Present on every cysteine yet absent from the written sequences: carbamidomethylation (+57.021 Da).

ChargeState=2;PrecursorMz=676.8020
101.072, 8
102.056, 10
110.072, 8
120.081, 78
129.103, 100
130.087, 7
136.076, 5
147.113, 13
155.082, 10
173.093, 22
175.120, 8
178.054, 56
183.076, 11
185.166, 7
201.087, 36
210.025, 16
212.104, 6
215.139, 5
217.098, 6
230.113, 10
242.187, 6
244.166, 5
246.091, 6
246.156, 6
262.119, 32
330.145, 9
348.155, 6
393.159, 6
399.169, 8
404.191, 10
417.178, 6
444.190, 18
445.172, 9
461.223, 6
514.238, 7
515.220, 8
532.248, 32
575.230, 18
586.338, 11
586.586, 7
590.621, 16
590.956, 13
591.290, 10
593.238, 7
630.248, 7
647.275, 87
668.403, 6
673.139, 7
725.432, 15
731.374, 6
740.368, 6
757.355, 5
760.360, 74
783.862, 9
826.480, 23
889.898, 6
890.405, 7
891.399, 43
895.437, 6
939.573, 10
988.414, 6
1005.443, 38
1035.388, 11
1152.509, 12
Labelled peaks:
101.072  immonium Q
102.056  a1
120.081  immonium F
173.093  a2
183.076  b2-H2O
201.087  b2
246.091  NM internal
262.119  FN internal
330.145  b3-H2O
348.155  b3
393.159  FNM internal
404.191  y3
444.190  b4-H2O
445.172  b4-NH3
514.238  y4-H2O
515.220  y4-NH3
532.248  y4
575.230  b5-H2O
593.238  b5
630.248  y5-NH3
647.275  y5
760.360  y6
891.399  y7
988.414  y8-NH3
1005.443  y8
1152.509  y9
Sequences that fit:
  EAFNMIDQNRD - 99%
Elemental formula: C55H85N17O21S; Monoisotopic mass: 1351.5827 Da; Error: +5.0 ppm; Measured neutral mass: 1351.589 Da

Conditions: Origin (species): Homo sapiens. Fragmented by HCD.